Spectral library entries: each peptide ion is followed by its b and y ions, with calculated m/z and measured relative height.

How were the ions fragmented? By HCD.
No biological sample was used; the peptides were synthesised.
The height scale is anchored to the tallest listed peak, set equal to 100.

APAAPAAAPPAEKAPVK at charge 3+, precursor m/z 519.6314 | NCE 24
147.113 [3] <y1+>
169.097 [18] <b2+>
240.134 [29] <b3+>
271.687 [1] <y5++>
311.171 [56] <b4+>
336.208 [1] <y6++>
343.234 [2] <y3+>
408.224 [4] <b5+>
414.271 [1] <y4+>
420.253 [3] <y8++>
468.779 [57] <y9++>
479.261 [5] <b6+>
504.298 [5] <y10++>
539.816 [4] <y11++>
542.366 [1] <y5+>
550.298 [12] <b7+>
575.335 [4] <y12++>
607.830 [1] <b14++>
621.336 [22] <b8+>
623.861 [100] <y13++>
656.356 [1] <b15++>
659.380 [14] <y14++>
671.409 [2] <y6+>
694.898 [29] <y15++>
705.891 [1] <b16++>
718.388 [1] <b9+>
742.446 [2] <y7+>
743.425 [5] <y16++>
839.499 [12] <y8+>
886.478 [1] <b11+>
936.551 [14] <y9+>
1007.588 [2] <y10+>
1078.625 [1] <y11+>
1149.663 [1] <y12+>

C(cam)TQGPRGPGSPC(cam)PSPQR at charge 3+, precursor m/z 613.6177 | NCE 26
175.119 [2] <y1+>
262.086 [15] <b2+>
292.661 [17] <y5++>
372.677 [3] <y6++>
379.174 [1] <b7++>
390.144 [6] <b3+>
400.230 [6] <y3+>
421.203 [73] <y7++>
427.701 [1] <b8++>
447.166 [4] <b4+>
456.211 [1] <b9++>
464.719 [6] <y8++>
487.262 [4] <y4+>
499.727 [21] <b10++>
541.756 [1] <y10++>
548.254 [6] <b11++>
584.315 [100] <y5+>
628.269 [22] <b12++>
696.844 [14] <y13++>
700.320 [2] <b6+>
720.311 [1] <b14++>
725.354 [61] <y14++>
744.346 [10] <y6+>
757.341 [3] <b7+>
789.384 [55] <y15++>
839.908 [8] <y16++>
841.398 [25] <y7+>
911.415 [4] <b9+>
928.431 [1] <y8+>
985.452 [1] <y9+>
998.447 [49] <b10+>
1255.531 [3] <b12+>

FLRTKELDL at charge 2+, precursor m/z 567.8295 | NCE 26
132.102 [21] <y1+>
247.129 [18] <y2+>
360.213 [4] <y3+>
388.227 [5] <b6++>
417.261 [4] <b3+>
444.769 [31] <b7++>
502.282 [100] <b8++>
646.404 [12] <b5+>
775.446 [16] <b6+>
874.499 [4] <y7+>
888.530 [19] <b7+>